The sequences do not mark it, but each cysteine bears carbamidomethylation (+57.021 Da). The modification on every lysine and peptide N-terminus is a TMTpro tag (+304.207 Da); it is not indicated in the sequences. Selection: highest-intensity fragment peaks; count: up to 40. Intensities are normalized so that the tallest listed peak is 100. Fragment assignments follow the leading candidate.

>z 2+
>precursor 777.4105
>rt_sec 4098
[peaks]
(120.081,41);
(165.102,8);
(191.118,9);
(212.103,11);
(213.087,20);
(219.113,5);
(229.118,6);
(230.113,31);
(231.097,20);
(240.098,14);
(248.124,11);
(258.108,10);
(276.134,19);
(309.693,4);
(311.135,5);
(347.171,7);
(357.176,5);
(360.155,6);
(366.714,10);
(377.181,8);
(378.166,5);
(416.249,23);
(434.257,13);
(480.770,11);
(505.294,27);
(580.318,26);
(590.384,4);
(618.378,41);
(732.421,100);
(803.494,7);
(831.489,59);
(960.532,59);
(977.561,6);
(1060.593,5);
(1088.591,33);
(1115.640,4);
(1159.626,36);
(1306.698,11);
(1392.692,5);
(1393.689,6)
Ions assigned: 248.12 [y2], 434.26 [b1], 505.29 [b2], 618.38 [b3], 732.42 [b4], 831.49 [b5], 960.53 [b6], 1088.59 [b7], 1159.63 [b8], 1306.70 [b9], 230.11 [y2-18], 231.10 [y2-17], 377.18 [y3-18], 378.17 [y3-17], 590.38 [a3], 803.49 [a5], 1060.59 [a7], 191.12 [int AF-28], 219.11 [int AF], 229.12 [int VE], 240.10 [int EQ-18], 258.11 [int EQ], 276.13 [int FQ], 347.17 [int QAF], 357.18 [int VEQ], 120.08 [F immonium]
Best candidate: EAINVEQAFQT
Confidence: very high
Calculated mass: 1552.8058 Da
Mass error: +0.4 ppm
Intensity explained: 80%
Backbone bonds with an ion: 9 of 10
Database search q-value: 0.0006
Organism: Mus musculus
Measured neutral mass: 1552.806 Da

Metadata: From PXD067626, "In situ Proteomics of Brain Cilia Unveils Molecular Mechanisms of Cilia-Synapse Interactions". Origin (species): Mus musculus. Experimental condition: extract: streptavidin-enriched biotinylated proteins; fraction: fraction 3. The digest was prepared with trypsin. The fragmentation method was HCD.